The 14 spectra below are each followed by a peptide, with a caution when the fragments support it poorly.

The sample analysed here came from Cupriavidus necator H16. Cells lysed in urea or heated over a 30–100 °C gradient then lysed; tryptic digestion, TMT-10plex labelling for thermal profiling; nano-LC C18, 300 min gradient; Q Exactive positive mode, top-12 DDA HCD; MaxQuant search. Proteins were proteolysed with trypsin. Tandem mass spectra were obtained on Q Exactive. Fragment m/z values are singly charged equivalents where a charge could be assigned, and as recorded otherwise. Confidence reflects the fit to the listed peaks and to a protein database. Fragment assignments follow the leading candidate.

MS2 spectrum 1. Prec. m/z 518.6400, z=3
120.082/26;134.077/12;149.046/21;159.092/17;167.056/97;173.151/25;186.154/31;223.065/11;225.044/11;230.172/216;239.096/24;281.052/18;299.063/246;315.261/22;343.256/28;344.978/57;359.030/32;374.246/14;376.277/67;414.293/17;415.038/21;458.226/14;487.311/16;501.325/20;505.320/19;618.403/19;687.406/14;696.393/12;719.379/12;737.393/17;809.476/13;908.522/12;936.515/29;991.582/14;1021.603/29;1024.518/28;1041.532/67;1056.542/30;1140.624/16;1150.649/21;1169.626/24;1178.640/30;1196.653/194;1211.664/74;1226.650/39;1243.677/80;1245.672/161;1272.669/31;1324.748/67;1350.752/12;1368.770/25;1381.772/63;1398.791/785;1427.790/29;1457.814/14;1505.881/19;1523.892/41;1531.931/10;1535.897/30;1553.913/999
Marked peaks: nothing assigned
Peptide: none found

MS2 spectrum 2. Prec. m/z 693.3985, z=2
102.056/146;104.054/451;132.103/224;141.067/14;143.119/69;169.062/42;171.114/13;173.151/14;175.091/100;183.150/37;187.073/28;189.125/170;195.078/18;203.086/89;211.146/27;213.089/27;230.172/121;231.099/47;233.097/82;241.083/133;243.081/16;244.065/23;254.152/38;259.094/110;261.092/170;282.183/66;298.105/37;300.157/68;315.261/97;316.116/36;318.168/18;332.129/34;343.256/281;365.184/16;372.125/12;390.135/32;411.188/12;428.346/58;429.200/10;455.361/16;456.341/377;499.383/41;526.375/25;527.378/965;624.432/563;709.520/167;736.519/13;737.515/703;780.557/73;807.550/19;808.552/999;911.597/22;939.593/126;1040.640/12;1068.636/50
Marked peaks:
  132.103 y1
  189.125 y2
  318.168 y3
  343.256 b1
  456.341 b2
  527.378 b3
  624.432 b4
  737.515 b5
  808.552 b6
  939.593 b7
  1068.636 b8
  171.114 y2-H2O
  300.157 y3-H2O
  429.200 y4-H2O
  315.261 a1
  428.346 a2
  499.383 a3
  709.520 a5
  780.557 a6
  911.597 a7
  1040.640 a8
  169.062 internal EG-H2O
  175.091 internal AM-CO
  183.150 internal PI-CO
  187.073 internal EG
  203.086 internal AM
  211.146 internal PI
  231.099 internal EE-CO
  233.097 internal ME-CO
  241.083 internal EE-H2O
  243.081 internal ME-H2O
  259.094 internal EE
  261.092 internal ME
  282.183 internal IAP
  298.105 internal EEG-H2O
  316.116 internal EEG
  332.129 internal AME
  372.125 internal MEE-H2O
  390.135 internal MEE
  102.056 imm E
  104.054 imm M
  230.172 whole tag
Peptide: (+229.16)-LIAPIAMEEGL
Reliability: 0.99
Monoisotopic mass: 1384.7839 Da; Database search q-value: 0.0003

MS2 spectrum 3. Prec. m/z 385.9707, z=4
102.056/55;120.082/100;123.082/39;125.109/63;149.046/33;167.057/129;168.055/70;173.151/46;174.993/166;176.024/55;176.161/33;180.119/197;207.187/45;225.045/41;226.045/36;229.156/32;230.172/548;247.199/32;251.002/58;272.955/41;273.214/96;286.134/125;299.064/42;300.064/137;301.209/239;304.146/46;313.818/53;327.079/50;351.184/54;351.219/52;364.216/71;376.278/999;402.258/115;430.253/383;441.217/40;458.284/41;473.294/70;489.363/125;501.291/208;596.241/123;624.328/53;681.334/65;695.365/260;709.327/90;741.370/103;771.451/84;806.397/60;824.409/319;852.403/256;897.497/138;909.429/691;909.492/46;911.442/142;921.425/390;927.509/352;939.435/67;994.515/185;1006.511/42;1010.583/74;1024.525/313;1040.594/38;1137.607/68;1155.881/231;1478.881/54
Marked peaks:
  376.278 y1
  489.363 y2
  927.509 y6
  1040.594 y7
  301.209 b1
  430.253 b2
  501.291 b3
  852.403 b6
  939.435 b7
  909.492 y6-H2O
  921.425 b7-H2O
  273.214 a1
  402.258 a2
  473.294 a3
  824.409 a6
  911.442 a7
  102.056 imm E
  230.172 whole tag
Peptide: (+229.16)-AEAIAESLLK(+229.16), carrying a calcium ion in place of two protons (+37.947 Da) at an undetermined site
Reliability: 0.90

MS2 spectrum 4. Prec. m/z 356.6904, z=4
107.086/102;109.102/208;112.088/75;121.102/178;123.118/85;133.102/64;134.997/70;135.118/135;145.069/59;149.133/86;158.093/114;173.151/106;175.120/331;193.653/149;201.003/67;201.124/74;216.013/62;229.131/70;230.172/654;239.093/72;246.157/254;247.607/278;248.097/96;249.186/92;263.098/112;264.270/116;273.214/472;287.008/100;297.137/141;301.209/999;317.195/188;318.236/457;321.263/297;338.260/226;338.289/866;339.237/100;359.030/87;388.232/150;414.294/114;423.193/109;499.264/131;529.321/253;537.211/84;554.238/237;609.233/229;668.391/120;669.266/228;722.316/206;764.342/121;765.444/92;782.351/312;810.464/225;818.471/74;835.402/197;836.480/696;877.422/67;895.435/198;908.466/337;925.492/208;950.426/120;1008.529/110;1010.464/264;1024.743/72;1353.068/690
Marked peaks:
  175.120 y1
  246.157 y2
  317.195 y3
  388.232 y4
  669.266 y6
  782.351 y7
  895.435 y8
  1010.464 y9
  301.209 b1
  414.294 b2
  529.321 b3
  908.466 b6
  158.093 y1-NH3
  229.131 y2-NH3
  499.264 y5-NH3
  764.342 y7-H2O
  877.422 y8-H2O
  273.214 a1
  112.088 imm R-NH3
  230.172 whole tag
Peptide: (+229.16)-AIDLIDQAAAR with a calcium ion in place of two protons (+37.947 Da); the site is not settled
Reliability: 0.90

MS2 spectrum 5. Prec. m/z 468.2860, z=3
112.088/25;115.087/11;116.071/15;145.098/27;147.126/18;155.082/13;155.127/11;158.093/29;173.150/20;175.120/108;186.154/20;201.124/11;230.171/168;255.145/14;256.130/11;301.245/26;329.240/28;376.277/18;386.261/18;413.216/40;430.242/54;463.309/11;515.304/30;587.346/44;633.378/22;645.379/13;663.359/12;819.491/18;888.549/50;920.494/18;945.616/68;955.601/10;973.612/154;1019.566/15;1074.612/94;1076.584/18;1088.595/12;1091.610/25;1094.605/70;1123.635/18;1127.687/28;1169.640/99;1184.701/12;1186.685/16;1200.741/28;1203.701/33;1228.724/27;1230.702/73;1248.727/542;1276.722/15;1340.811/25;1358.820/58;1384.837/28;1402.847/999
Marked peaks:
  175.120 y1
  430.242 y4
  888.549 y6
  1074.612 y8
  329.240 b1
  386.261 b2
  515.304 b3
  973.612 b5
  1127.687 b7
  1228.724 b8
  158.093 y1-NH3
  413.216 y4-NH3
  955.601 b5-H2O
  301.245 a1
  945.616 a5
  1200.741 a8
  1402.847 precursor
  256.130 internal PGT
  645.379 internal GETK(+229.16)
  112.088 imm R-NH3
  230.171 whole tag
Peptide: (+229.16)-VGETK(+229.16)PGTR
Reliability: 0.99
Monoisotopic mass: 1401.8346 Da; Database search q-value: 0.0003

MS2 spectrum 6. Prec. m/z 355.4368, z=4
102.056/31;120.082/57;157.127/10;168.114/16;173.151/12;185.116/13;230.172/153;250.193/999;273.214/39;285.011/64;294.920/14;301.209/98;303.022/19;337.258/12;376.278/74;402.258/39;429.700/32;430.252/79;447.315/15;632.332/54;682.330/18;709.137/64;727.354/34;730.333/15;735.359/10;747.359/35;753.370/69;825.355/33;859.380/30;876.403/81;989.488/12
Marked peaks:
  376.278 y1
  447.315 y2
  747.359 y4
  876.403 y5
  989.488 y6
  301.209 b1
  430.252 b2
  825.355 b5
  730.333 y4-NH3
  859.380 y5-NH3
  429.700 y5-H2O++
  273.214 a1
  402.258 a2
  102.056 imm E
  120.082 imm F
  230.172 whole tag
Peptide: (+229.16)-AEIEDFAK(+229.16) and a calcium ion in place of two protons (+37.947 Da), position not fixed by the fragments
Reliability: 0.90

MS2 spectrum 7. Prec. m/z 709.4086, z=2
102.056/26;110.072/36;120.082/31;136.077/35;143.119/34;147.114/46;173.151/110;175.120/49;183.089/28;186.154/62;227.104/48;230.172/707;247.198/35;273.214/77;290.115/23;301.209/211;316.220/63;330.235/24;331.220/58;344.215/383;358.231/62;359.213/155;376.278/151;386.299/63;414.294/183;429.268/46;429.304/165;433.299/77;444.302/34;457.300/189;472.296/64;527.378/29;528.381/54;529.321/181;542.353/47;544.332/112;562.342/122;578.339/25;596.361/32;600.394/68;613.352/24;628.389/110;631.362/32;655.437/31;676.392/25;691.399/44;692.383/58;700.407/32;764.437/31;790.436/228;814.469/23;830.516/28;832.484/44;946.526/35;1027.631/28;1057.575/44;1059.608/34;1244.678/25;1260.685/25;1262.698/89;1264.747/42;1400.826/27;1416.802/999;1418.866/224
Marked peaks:
  376.278 y1
  433.299 y2
  562.342 y3
  790.436 y5
  946.526 y7
  1059.608 y8
  359.213 b1
  472.296 b2
  529.321 b3
  628.389 b4
  544.332 y3-H2O
  331.220 a1
  444.302 a2
  600.394 a4
  700.407 precursor-H2O++
  102.056 imm E
  230.172 whole tag
Peptide: (+229.16)-Q(+0.98)IGVPMEGK(+229.16)
Reliability: 0.99
Monoisotopic mass: 1416.8052 Da; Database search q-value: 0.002

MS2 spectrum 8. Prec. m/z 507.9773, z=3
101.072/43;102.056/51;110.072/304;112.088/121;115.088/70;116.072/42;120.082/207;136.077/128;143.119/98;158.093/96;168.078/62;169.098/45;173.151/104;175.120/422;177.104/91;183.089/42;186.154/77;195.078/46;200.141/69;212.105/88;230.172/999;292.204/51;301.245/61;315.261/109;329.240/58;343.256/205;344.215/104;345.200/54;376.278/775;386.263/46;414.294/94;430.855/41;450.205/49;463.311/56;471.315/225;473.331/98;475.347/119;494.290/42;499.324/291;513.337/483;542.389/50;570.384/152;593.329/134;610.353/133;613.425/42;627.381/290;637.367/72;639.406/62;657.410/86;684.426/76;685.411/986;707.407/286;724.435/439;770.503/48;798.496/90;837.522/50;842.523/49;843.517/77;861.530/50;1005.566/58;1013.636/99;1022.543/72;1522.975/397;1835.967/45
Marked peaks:
  376.278 y1
  513.337 y2
  627.381 y3
  724.435 y4
  837.522 y5
  343.256 b1
  414.294 b2
  471.315 b3
  570.384 b4
  685.411 b5
  798.496 b6
  610.353 y3-NH3
  707.407 y4-NH3
  315.261 a1
  542.389 a4
  770.503 a6
  212.105 internal PN
  110.072 imm H
  230.172 whole tag
Peptide: (+229.16)-IAGVN(+0.98)IPNHK(+229.16)
Reliability: 0.99
Monoisotopic mass: 1520.9081 Da; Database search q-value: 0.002

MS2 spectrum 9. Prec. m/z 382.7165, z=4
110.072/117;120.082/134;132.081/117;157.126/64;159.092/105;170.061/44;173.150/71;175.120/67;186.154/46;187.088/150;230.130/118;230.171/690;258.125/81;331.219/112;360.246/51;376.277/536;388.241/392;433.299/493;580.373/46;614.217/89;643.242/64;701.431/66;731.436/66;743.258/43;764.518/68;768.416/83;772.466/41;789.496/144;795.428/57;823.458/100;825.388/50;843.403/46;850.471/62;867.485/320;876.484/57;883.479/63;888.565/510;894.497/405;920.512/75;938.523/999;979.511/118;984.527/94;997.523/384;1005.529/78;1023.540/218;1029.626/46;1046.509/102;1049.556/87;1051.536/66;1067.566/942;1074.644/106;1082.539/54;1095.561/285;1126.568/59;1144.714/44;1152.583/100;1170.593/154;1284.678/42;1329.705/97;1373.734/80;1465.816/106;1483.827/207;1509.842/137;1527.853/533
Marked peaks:
  376.277 y1
  433.299 y2
  883.479 y6
  984.527 y7
  331.219 b1
  388.241 b2
  1095.561 b9
  1152.583 b10
  1023.540 y8-H2O
  360.246 a2
  1067.566 a9
  1527.853 precursor
  230.171 whole tag
Peptide: (+229.16)-TGVGTIVAEGK(+229.16) and a calcium ion in place of two protons (+37.947 Da), position not fixed by the fragments
Reliability: 0.90

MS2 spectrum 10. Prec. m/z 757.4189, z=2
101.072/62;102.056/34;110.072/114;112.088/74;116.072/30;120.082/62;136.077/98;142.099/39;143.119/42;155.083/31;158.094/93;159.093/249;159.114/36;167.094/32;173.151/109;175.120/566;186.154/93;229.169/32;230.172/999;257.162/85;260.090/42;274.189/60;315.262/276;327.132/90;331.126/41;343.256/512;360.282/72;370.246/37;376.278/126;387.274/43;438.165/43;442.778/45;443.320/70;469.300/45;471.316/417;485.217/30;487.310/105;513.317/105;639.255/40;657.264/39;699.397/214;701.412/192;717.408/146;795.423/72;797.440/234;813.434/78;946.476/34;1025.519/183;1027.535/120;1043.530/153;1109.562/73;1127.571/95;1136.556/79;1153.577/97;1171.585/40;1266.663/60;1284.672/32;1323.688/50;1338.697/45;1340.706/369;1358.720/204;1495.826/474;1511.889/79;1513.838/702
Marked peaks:
  175.120 y1
  274.189 y2
  387.274 y3
  717.408 y5
  946.476 y8
  1043.530 y9
  1171.585 y10
  343.256 b1
  471.316 b2
  797.440 b6
  1127.571 b8
  158.094 y1-NH3
  257.162 y2-NH3
  370.246 y3-NH3
  1025.519 y9-H2O
  1153.577 y10-H2O
  1109.562 b8-H2O
  315.262 a1
  443.320 a2
  1513.838 precursor
  327.132 internal PGGD
  657.264 internal PGGDW(+15.99)Q
  101.072 imm Q
  112.088 imm R-NH3
  159.093 imm W
  230.172 whole tag
Peptide: (+229.16)-LQPGGDW(+15.99)QIVR
Reliability: 0.40
Could also be: (+229.16)-LQP(+15.99)GGDWQIVR 0.30
The fragments leave the site open.

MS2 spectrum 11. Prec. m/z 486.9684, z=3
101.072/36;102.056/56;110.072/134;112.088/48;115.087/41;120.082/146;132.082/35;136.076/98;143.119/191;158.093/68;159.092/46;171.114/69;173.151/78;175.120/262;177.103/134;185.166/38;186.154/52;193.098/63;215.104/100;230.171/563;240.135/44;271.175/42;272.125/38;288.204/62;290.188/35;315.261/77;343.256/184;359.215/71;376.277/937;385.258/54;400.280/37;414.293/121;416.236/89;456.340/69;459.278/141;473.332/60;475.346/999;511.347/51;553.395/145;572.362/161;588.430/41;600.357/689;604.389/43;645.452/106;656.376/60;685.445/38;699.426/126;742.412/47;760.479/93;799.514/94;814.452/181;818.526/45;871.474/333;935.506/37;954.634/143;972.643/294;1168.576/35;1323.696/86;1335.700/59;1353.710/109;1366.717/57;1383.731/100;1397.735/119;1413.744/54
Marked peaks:
  376.277 y1
  475.346 y2
  588.430 y3
  645.452 y4
  760.479 y5
  359.215 b1
  416.236 b2
  600.357 b4
  699.426 b5
  814.452 b6
  871.474 b7
  459.278 a3
  572.362 a4
  143.119 internal GI-CO
  171.114 internal GI
  215.104 internal VN(+0.98)
  272.125 internal VN(+0.98)G
  102.056 imm E
  230.171 whole tag
Peptide: (+229.16)-EGAIVN(+0.98)GIVK(+229.16)
Reliability: 0.99
Monoisotopic mass: 1457.8859 Da; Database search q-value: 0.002

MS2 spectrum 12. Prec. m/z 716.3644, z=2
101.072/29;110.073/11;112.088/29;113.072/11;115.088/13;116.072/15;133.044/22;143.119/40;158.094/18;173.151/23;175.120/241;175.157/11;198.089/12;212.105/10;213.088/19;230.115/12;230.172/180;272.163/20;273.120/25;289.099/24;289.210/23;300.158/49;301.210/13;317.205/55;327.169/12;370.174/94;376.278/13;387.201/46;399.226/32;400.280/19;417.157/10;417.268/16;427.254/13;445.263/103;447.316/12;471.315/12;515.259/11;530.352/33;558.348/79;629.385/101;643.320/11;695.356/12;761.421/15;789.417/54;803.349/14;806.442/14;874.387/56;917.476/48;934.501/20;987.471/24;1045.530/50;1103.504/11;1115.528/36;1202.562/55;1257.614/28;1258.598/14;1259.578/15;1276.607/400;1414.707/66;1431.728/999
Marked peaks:
  175.120 y1
  387.201 y3
  515.259 y4
  643.320 y5
  803.349 y6
  874.387 y7
  987.471 y8
  1115.528 y9
  317.205 b1
  445.263 b2
  558.348 b3
  629.385 b4
  789.417 b5
  917.476 b6
  1045.530 b7
  1257.614 b9
  158.094 y1-NH3
  273.120 y2-NH3
  370.174 y3-NH3
  427.254 b2-H2O
  289.210 a1
  417.268 a2
  530.352 a3
  761.421 a5
  1431.728 precursor
  417.157 internal C(+57.02)QQ
  101.072 imm Q
  112.088 imm R-NH3
  133.044 imm C(cam)
  230.172 whole tag
Peptide: (+229.16)-SQIAC(+57.02)QQPN(+0.98)R
Reliability: 0.99
Monoisotopic mass: 1430.7139 Da; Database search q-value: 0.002

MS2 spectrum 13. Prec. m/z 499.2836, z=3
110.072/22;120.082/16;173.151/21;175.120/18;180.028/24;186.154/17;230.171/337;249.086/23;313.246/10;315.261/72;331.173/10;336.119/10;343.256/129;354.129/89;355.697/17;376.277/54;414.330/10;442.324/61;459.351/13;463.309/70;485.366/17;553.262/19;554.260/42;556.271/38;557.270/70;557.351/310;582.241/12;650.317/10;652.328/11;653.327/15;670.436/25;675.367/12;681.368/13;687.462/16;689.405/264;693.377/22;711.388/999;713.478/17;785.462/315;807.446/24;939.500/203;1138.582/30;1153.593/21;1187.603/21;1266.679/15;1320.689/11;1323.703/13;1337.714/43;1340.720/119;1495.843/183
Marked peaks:
  376.277 y1
  463.309 y2
  689.405 y4
  939.500 y6
  1153.593 y8
  343.256 b1
  442.324 b2
  557.351 b3
  670.436 b4
  807.446 b5
  315.261 a1
  414.330 a2
  1495.843 precursor
  230.171 whole tag
Peptide: (+229.16)-IVDIDPESK(+229.16) with a sodium ion in place of a proton (+21.982 Da); the site is not settled
Reliability: 0.90

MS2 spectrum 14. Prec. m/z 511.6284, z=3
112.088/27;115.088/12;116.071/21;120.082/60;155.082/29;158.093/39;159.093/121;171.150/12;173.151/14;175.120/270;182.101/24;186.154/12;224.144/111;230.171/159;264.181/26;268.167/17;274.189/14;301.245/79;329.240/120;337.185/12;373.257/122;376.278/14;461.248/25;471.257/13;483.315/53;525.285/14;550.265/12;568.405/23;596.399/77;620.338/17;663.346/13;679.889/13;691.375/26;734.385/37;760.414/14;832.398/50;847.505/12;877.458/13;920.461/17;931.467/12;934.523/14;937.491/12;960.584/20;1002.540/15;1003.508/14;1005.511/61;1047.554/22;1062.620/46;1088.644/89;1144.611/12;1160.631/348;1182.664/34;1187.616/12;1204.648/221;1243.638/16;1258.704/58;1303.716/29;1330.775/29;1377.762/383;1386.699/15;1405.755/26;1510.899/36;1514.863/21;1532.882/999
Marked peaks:
  175.120 y1
  274.189 y2
  373.257 y3
  937.491 y8
  1204.648 y11
  329.240 b1
  483.315 b3
  596.399 b4
  1160.631 b9
  158.093 y1-NH3
  550.265 y5-NH3
  663.346 y6-NH3
  734.385 y7-NH3
  920.461 y8-NH3
  1187.616 y11-NH3
  301.245 a1
  568.405 a4
  1532.882 precursor
  268.167 internal PGL
  525.285 internal PGLWA
  112.088 imm R-NH3
  159.093 imm W
  230.171 whole tag
Peptide: (+229.16)-VPGLWAIGDVVR + a sodium ion in place of a proton (+21.982 Da) (site open)
Reliability: 0.90